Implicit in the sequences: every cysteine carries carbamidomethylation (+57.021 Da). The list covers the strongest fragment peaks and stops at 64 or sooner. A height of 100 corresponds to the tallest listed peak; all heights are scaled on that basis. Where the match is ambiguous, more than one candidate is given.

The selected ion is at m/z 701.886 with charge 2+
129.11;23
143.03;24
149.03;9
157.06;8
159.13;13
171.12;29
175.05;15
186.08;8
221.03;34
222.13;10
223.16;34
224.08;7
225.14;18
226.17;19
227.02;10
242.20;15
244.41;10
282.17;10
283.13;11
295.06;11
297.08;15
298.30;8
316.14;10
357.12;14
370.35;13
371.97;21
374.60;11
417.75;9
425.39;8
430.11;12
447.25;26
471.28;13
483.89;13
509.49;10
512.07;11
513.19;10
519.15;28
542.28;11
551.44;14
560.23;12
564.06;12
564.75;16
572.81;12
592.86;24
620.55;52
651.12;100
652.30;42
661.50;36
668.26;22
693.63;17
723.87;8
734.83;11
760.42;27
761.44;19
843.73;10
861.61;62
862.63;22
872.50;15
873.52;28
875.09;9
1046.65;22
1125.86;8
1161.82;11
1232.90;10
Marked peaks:
175.05 y1 +R
447.25 y5
560.23 y6 +I
661.50 y7 +T
760.42 y8 +V
861.61 y9 +T
1046.65 y11 +GK
171.12 b2 +VA
242.20 b3 +A
357.12 b4 +D
542.28 b6 +GK
157.06 y1-H2O
316.14 y3-NH3
143.03 a2
371.97 b8++ or y8-H2O++
862.63 y9 13C
Assignment: VAADGKTVTIGGGTR (confidence 99%)
Modifications: none | Calculated monoisotopic mass: 1401.7576 Da | Bonds covered: 9 of 14 | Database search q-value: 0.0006 | Protein: FAD-binding PCMH-type domain-containing protein (FOXG_09791, A0A0J9VE01)

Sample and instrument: The sample was taken from Fusarium oxysporum f. sp. lycopersici 4287. Conditions of this sample: strain: 4287; extract: secreted proteins, 3 kDa cutoff concentrate, in-gel trypsin digest. Proteolysis was carried out with trypsin. MS/MS acquired on LTQ Orbitrap Elite. Fragments were measured at unit resolution, so match them within 0.5 m/z.